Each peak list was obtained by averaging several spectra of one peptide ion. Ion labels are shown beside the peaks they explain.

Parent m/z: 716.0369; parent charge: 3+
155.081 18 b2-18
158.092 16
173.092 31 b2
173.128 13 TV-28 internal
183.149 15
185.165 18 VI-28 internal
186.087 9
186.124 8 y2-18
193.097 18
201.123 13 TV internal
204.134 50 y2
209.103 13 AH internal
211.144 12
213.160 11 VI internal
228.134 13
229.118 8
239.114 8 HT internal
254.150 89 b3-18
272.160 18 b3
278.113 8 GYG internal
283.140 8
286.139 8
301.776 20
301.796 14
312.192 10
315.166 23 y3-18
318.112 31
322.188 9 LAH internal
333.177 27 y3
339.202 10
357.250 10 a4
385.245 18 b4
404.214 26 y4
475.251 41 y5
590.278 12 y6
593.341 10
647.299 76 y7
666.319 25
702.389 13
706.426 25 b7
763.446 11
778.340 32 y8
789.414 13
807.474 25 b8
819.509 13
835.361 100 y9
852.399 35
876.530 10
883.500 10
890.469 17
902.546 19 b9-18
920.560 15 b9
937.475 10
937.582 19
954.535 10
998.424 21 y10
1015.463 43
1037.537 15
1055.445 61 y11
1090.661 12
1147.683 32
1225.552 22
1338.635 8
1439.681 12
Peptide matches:
- ATVILAHTIK[Carbamyl]GYGMGDAAEGK (confidence 99%)
PTMs: carbamylation on K10 | Theoretical neutral mass: 2145.0888 Da | Matched intensity: 61% | From protein: Pyruvate dehydrogenase E1 component (aceE, P0AFG8)

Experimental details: Sample origin: Escherichia coli. Fragmentation by HCD.